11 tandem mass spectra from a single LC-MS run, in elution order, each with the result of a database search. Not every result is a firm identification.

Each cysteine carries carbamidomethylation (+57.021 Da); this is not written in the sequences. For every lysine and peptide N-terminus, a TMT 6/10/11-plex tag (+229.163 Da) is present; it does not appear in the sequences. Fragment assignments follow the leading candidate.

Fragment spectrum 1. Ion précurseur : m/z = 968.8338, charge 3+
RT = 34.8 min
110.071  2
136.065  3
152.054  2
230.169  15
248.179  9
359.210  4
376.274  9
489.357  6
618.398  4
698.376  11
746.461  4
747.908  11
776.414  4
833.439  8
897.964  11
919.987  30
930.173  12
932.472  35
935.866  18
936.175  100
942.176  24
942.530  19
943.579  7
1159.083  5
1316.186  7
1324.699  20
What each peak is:
376.27,y1
489.36,y2
618.40,y3
746.46,y4
359.21,b1
698.38,b8(2+)
747.91,b9(2+)
776.41,b10(2+)
833.44,b11(2+)
897.96,b12(2+)
932.47,b13-H3PO4(2+)
1159.08,b17-H3PO4(2+)
230.17,cleaved tag
Match: ETENTAYKVGNES[Phospho]PVQELK isolated at M+1 - almost certain, 98%
Taxon: Homo sapiens

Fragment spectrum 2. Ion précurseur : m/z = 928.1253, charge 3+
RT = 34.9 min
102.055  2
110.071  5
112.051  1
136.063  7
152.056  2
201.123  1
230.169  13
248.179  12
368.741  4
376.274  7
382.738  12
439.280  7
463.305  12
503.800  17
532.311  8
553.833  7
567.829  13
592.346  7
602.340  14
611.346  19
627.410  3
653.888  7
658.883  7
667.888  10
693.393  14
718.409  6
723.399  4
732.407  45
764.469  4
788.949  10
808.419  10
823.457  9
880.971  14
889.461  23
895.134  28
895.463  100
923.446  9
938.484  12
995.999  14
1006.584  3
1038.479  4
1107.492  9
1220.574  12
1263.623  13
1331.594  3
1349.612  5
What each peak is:
376.27,y1
463.31,y2
592.35,y3
693.39,y4
808.42,y5
923.45,y6
1038.48,y7
627.41,b3
764.47,b4
382.74,b4(2+)
439.28,b5(2+)
1006.58,b6
503.80,b6(2+)
532.31,b7(2+)
567.83,b8(2+)
611.35,b9(2+)
667.89,b10(2+)
732.41,b11(2+)
788.95,b12(2+)
1107.49,y8-H3PO4
1220.57,y9-H3PO4
1349.61,y10-H3PO4
602.34,b9-H2O(2+)
658.88,b10-H2O(2+)
723.40,b11-H2O(2+)
823.46,b13-H3PO4(2+)
880.97,b14-H3PO4(2+)
938.48,b15-H3PO4(2+)
996.00,b16-H3PO4(2+)
895.13,p-H3PO4(3+)
201.12,internal-SL
102.06,Imm-E
110.07,Imm-H
230.17,cleaved tag
895.46,p-H3PO4(3+) iso1
Match: RQLHLEGASLELS[Phospho]DDDTESK isolated at M+1 - almost certain, 99%
Taxon: Homo sapiens

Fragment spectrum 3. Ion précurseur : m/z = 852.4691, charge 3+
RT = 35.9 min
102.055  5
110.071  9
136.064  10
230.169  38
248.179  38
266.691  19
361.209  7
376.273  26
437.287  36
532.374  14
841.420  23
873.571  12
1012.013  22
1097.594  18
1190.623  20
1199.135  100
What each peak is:
376.27,y1
532.37,y2
266.69,y2(2+)
873.57,y5
437.29,y5(2+)
1097.59,y15(2+)
361.21,b1
841.42,b11(2+)
1012.01,b14(2+)
102.06,Imm-E
230.17,cleaved tag
Match: MSSSEEESKIDLLDRK isolated at M+1 - highly likely, 90%
Taxon: Homo sapiens

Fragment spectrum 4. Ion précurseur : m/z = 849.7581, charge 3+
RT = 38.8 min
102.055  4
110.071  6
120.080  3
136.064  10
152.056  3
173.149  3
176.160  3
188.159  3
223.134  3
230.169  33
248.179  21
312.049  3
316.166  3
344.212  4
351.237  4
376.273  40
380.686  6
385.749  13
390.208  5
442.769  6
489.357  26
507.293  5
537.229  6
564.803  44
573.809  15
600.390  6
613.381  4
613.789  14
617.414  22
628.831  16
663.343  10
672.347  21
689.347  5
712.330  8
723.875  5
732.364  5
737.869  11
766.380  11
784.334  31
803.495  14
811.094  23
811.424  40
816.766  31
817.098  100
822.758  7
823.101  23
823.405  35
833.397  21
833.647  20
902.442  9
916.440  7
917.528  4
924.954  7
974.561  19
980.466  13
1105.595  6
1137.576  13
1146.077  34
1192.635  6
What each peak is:
376.27,y1
489.36,y2
617.41,y3
803.50,y4
917.53,y5
974.56,y6
1105.60,y7
1192.64,y8
344.21,b1
351.24,b2(2+)
613.79,b6(2+)
600.39,y3-NH3
385.75,b3-H3PO4(2+)
442.77,b4-H3PO4(2+)
507.29,b5-H3PO4(2+)
564.80,b6-H3PO4(2+)
628.83,b7-H3PO4(2+)
672.35,b8-H3PO4(2+)
712.33,b8-H2O(2+)
737.87,b9-H3PO4(2+)
766.38,b10-H3PO4(2+)
823.41,b11-H3PO4(2+)
916.44,b12-H3PO4(2+)
980.47,b13-H3PO4(2+)
816.77,p-H3PO4(3+)
102.06,Imm-E
230.17,cleaved tag
817.10,p-H3PO4(3+) iso1
Match: NKS[Phospho]NEDQSMGNWQIK isolated at M+1 - almost certain, 99%
Taxon: Homo sapiens

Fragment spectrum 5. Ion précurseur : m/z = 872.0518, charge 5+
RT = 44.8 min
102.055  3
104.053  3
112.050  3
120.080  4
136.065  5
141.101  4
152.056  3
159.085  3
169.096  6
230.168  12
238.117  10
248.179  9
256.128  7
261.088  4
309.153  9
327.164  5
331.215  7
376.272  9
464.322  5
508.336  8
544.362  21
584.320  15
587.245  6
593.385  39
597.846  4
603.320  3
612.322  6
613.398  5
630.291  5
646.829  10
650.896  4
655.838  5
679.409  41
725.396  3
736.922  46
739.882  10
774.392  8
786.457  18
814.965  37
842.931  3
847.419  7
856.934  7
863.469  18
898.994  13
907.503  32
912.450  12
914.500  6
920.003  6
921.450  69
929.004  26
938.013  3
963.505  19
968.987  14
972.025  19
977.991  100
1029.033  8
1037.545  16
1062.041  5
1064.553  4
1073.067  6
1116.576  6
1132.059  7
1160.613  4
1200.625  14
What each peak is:
376.27,y1
544.36,y3
508.34,y5(2+)
593.39,y7(2+)
650.90,y8(2+)
679.41,y9(2+)
736.92,y10(2+)
786.46,y11(2+)
814.97,y12(2+)
907.50,y14(2+)
972.03,y15(2+)
1037.55,y16(2+)
1073.07,y17(2+)
1116.58,y18(2+)
1200.63,y20(2+)
331.22,b1
612.32,b7(2+)
655.84,b8(2+)
739.88,b10(2+)
856.93,b12(2+)
921.45,b13(2+)
977.99,b14(2+)
1062.04,b16(2+)
863.47,y13-NH3(2+)
898.99,y14-NH3(2+)
963.51,y15-NH3(2+)
1029.03,y16-NH3(2+)
1064.55,y17-NH3(2+)
584.32,b4-H3PO4
603.32,b7-H2O(2+)
646.83,b8-H2O(2+)
774.39,b11-H2O(2+)
912.45,b13-H2O(2+)
929.00,b14-H3PO4(2+)
968.99,b14-H2O(2+)
1132.06,b18-H2O(2+)
141.10,internal-PA-CO
169.10,internal-PA
238.12,internal-SPA-H2O
256.13,internal-SPA
261.09,internal-ME
327.16,internal-PASA
587.25,internal-PASAME
102.06,Imm-E
104.05,Imm-M
120.08,Imm-F
230.17,cleaved tag
Match: TPSS[Phospho]PSKSPASFEIPASAMEANGVDGDGLNKPAK isolated at M+2 - more likely than not, 75%; TPS[Phospho]SPSKSPASFEIPASAMEANGVDGDGLNKPAK isolated at M+2 - less likely, 15%
Taxon: Homo sapiens

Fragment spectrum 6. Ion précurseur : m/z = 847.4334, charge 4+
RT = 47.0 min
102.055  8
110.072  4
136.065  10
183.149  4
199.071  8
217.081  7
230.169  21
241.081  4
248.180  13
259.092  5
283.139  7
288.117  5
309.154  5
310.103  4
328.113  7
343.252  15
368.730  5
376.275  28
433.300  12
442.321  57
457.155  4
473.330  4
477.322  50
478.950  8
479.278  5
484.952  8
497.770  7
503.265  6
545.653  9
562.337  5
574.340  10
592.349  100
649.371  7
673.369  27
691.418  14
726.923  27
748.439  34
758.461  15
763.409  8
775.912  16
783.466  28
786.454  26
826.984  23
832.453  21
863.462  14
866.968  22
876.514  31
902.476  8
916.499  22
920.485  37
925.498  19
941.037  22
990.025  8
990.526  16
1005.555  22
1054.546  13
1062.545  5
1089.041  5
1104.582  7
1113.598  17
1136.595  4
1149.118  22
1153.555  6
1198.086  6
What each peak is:
376.28,y1
477.32,y2
592.35,y3
691.42,y4
748.44,y5
863.46,y6
920.49,y7
343.25,b1
442.32,b2
775.91,b9(2+)
832.45,b10(2+)
925.50,b12(2+)
990.03,b13(2+)
1054.55,b14(2+)
574.34,y3-H2O
902.48,y7-H2O
726.92,b9-H3PO4(2+)
783.47,b10-H3PO4(2+)
826.98,b11-H3PO4(2+)
866.97,b11-H2O(2+)
876.51,b12-H3PO4(2+)
916.50,b12-H2O(2+)
941.04,b13-H3PO4(2+)
1005.56,b14-H3PO4(2+)
1113.60,b16-H3PO4(2+)
1149.12,b17-H3PO4(2+)
199.07,internal-ES-H2O
217.08,internal-ES
241.08,internal-EE-H2O
259.09,internal-EE
288.12,internal-SEA
102.06,Imm-E
230.17,cleaved tag
990.53,b13(2+) iso1
Match: LVPS[Phospho]QEETKLSVEESEAAGDGVDTK isolated at M+1 - almost certain, 98%
Taxon: Homo sapiens

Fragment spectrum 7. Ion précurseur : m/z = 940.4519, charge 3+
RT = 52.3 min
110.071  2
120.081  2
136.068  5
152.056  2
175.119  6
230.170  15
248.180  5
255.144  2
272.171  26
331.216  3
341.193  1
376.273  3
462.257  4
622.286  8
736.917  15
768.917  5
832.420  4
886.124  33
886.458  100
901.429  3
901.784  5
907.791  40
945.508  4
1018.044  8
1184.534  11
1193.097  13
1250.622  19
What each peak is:
175.12,y1
272.17,y2
331.22,b1
462.26,b2
622.29,b3
832.42,b5
945.51,b6
768.92,b9(2+)
255.14,y2-NH3
341.19,y3-H3PO4
1184.53,y10-H3PO4
120.08,Imm-F
230.17,cleaved tag
Match: TMCPLLSM[Oxidation]KPGEYSYFS[Phospho]PR isolated at M+1 - highly likely, 90%; TMCPLLSM[Oxidation]KPGEYS[Phospho]YFSPR isolated at M+1 - less likely, 5%
Taxon: Homo sapiens

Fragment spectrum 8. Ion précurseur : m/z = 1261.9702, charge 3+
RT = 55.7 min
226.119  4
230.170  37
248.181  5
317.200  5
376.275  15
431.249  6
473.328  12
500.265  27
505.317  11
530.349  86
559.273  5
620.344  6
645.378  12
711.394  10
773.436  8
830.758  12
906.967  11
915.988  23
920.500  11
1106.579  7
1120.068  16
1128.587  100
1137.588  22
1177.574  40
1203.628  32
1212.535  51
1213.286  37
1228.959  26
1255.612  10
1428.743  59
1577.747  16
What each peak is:
376.28,y1
473.33,y2
530.35,y3
645.38,y4
773.44,y5
920.50,y6
1106.58,y7
1203.63,y8
1428.74,y10
317.20,b1
431.25,b2
1120.07,b18(2+)
1177.57,b19(2+)
500.27,b3-H3PO4
915.99,b15-H3PO4(2+)
1128.59,b19-H3PO4(2+)
1255.61,p-NH3(3+)
226.12,internal-PQ
230.17,cleaved tag
Match: SNS[Phospho]GLGGEVSGVMSKPNVDPQPWFQDGPK isolated at M+2 - more likely than not, 80%; S[Phospho]NSGLGGEVSGVMSKPNVDPQPWFQDGPK isolated at M+2 - less likely, 10%; SNSGLGGEVS[Phospho]GVMSKPNVDPQPWFQDGPK isolated at M+2 - less likely, 5%
Taxon: Homo sapiens

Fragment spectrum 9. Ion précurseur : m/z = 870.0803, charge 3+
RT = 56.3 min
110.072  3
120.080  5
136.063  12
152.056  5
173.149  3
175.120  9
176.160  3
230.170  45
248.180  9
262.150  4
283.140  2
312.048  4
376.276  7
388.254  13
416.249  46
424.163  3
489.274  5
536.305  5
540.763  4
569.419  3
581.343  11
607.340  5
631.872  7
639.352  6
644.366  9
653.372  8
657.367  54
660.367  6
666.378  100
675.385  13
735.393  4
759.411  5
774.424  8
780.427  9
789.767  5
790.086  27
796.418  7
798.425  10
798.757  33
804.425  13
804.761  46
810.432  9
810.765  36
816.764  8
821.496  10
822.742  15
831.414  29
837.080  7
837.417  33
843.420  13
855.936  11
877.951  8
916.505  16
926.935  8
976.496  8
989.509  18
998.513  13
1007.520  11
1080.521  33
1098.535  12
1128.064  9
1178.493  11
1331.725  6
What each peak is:
175.12,y1
262.15,y2
489.27,y4
657.37,y6
1178.49,y10
416.25,b1
660.37,b3
804.43,b5
581.34,b6(2+)
631.87,b7(2+)
639.35,y6-H2O
1080.52,y10-H3PO4
540.76,y10-H3PO4(2+)
1331.73,b8-H3PO4
666.38,b8-H3PO4(2+)
926.94,b12-H3PO4(2+)
388.25,a1
837.08,p-H3PO4(3+)
283.14,internal-PAN
120.08,Imm-F
230.17,cleaved tag
837.42,p-H3PO4(3+) iso1
Match: WPFSGKTS[Phospho]PPCS[Phospho]PANLSR isolated at M+1 - highly likely, 95%
Taxon: Homo sapiens

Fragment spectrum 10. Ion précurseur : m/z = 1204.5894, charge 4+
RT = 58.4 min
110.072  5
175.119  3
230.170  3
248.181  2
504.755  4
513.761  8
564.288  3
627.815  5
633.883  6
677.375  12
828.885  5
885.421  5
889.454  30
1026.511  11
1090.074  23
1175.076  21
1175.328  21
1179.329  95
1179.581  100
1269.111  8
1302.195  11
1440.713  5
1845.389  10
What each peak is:
175.12,y1
564.29,y4
677.38,y5
889.45,y7
1026.51,y8
513.76,y8(2+)
627.82,y10(2+)
828.89,y14(2+)
885.42,y15(2+)
1269.11,y22(2+)
504.76,y8-H2O(2+)
1090.07,b16-H3PO4(2+)
1302.20,b20-H3PO4(2+)
1179.58,p-H3PO4(4+)
110.07,Imm-H
230.17,cleaved tag
Match: TGEKPNGS[Phospho]VEPERELDLPVDLDDISEADLDHPDLFQNR isolated at M+2 - about even, 50%; T[Phospho]GEKPNGSVEPERELDLPVDLDDISEADLDHPDLFQNR isolated at M+2 - about even, 40%
Taxon: Homo sapiens

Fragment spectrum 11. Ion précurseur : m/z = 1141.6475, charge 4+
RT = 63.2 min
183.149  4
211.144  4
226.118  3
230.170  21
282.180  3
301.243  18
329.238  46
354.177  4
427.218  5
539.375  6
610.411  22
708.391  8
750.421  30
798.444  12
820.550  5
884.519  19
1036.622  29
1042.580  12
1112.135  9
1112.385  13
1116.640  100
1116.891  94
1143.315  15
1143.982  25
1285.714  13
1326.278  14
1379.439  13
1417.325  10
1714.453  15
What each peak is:
798.44,y8
750.42,y12(2+)
1042.58,y18(2+)
1326.28,y21(2+)
884.52,y21(3+)
1285.71,y31(3+)
1379.44,y34(3+)
329.24,b1
539.38,b3
610.41,b4
820.55,b6
1036.62,b8
1417.33,y23-H3PO4(2+)
301.24,a1
183.15,internal-PL-CO
211.14,internal-PL
226.12,internal-PQ
282.18,internal-PLA
354.18,internal-PQQ
427.22,internal-PITD
230.17,cleaved tag
Match: VPLAPITDPQQLQLS[Phospho]PLKGLSLVDKENTPPALSGTR isolated at M+2 - more likely than not, 80%; none of these - less likely, 20%

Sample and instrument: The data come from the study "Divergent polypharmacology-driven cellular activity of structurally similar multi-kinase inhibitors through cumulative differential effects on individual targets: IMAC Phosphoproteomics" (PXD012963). The sample derives from Homo sapiens. H1155 cells treated 3 h with 1 µM drug or DMSO; TMT 6-plex labelling, basic pH reversed-phase fractionation into 12 fractions, IMAC phosphopeptide enrichment; nano C18 LC, 120 min gradient, Q Exactive Plus data-dependent MS/MS. Conditions of this sample: strain: NCI-H1155; material: cells; health: lung cancer cell line; dose: 1 µM; time: 3 h; extract: IMAC phosphopeptide enrichment; tmt channels: DMSO vehicle, foretinib, cabozantinib (duplicates each). The digestion used trypsin.